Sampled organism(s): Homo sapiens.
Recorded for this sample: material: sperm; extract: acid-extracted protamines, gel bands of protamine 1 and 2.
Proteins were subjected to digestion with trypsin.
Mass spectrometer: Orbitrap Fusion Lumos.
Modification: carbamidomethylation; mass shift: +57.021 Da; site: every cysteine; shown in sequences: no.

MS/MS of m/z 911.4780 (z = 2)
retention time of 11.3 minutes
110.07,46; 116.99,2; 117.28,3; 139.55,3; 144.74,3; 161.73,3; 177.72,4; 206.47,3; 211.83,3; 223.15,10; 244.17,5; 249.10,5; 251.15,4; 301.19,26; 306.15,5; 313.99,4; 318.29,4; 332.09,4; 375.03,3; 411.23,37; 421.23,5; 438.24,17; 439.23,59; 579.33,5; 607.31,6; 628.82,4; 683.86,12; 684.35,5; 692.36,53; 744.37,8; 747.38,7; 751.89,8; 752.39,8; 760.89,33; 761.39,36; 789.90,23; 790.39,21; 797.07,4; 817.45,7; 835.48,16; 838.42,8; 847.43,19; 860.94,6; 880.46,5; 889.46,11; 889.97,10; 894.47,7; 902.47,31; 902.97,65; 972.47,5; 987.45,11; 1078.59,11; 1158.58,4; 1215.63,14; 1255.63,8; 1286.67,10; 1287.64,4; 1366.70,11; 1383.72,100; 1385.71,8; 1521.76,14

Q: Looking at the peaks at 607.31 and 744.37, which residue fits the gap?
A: The peaks are 137.06 apart, matching histidine (H) with residue mass 137.06.

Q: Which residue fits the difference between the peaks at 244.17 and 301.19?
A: The step is 57.02; glycine (G) has residue mass 57.02 and matches it.

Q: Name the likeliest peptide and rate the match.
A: TSLHPAHQDRLQHGPK
Estimated confidence: high, 99%

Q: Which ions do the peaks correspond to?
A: 244.17 y2; 301.19 y3; 438.24 y4; 835.48 y7; 1215.63 y10; 1286.67 y11; 1383.72 y12; 692.36 y12^2; 760.89 y13^2; 439.23 b4; 607.31 b6; 744.37 b7; 987.45 b9; 628.82 b11^2; 1521.76 b13; 761.39 b13^2; 789.90 b14^2; 838.42 b15^2; 751.89 y13-H2O^2; 1366.70 b12-H2O; 683.86 b12-H2O^2; 684.35 b12-NH3^2; 752.39 b13-H2O^2; 411.23 a4; 902.47 prec-H2O^2; 902.97 prec-NH3^2; 223.15 internal LH-CO; 251.15 internal LH; 110.07 H immonium

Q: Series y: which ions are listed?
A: y2, y3, y4, y7, y10, y11, y12 and y13.